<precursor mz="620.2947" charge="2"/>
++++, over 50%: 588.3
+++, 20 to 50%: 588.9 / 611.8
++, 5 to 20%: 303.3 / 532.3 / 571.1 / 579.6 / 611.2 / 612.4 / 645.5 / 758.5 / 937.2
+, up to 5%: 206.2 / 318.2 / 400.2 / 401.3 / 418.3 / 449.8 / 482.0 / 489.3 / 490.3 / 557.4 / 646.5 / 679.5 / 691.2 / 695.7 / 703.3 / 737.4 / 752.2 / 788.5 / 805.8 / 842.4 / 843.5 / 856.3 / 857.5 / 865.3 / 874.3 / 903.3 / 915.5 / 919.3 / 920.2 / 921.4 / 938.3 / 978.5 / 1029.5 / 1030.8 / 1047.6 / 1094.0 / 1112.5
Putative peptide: M(ox)NGM(diox)LLNDRK
Match confidence: 90%
Mods: oxidation on M1 and dioxidation on M4 | Chemical formula: C48H86N16O18S2 | Theoretical neutral mass: 1238.5747 Da | Bonds covered: 5 of 9 | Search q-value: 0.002 | Precursor neutral mass: 1238.575 Da
Interpreted peaks: 303.3 y2 | 401.3 y3-NH3 | 482.0 b4 | 532.3 y4 | 611.2 p-H2O++ | 645.5 y5 | 646.5 y5 M+1 | 691.2 b6-NH3 | 758.5 y6 | 919.3 b8-H2O | 937.2 b8 | 938.3 b8 M+1 | 978.5 y8

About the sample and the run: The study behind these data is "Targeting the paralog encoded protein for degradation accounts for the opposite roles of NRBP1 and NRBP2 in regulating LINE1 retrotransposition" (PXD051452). The origin of the sample is Homo sapiens. Experimental condition: strain: MCF-7; material: cells; extract: immunoprecipitate, in-gel trypsin digest. Protein cleavage by trypsin. Fragment masses are of low resolution, good to about 0.5 m/z.